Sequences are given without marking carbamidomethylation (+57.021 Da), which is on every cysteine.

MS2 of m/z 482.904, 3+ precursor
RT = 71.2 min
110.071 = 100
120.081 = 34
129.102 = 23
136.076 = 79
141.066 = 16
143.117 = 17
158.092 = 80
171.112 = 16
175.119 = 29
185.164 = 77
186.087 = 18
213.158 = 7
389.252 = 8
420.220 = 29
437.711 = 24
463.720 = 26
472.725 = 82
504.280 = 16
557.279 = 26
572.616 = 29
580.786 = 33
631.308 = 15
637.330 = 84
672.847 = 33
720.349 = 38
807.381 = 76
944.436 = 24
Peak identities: 110.071 -> imm H, 120.081 -> imm F, 158.092 -> a2, 175.119 -> y1, 186.087 -> b2, 389.252 -> y3, 463.720 -> y8-H2O^2, 472.725 -> y8^2, 504.280 -> y4, 631.308 -> y11^2, 720.349 -> y6, 807.381 -> y7, 944.436 -> y8
Sequences that fit:
1. NAAFVHSSEDTLR: 99%
Calculated mass: 1445.6899 Da
Backbone bonds with an ion: 7 of 12
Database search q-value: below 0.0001
Protein: Protein OrfX2/OrfX3/P47 domain-containing protein (PP_2006, Q88LC9)
Residues: 39-51
Taxon: Pseudomonas putida

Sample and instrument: Organism of origin: Pseudomonas putida KT2440. Protein cleavage by trypsin. Spectra from LTQ Orbitrap XL.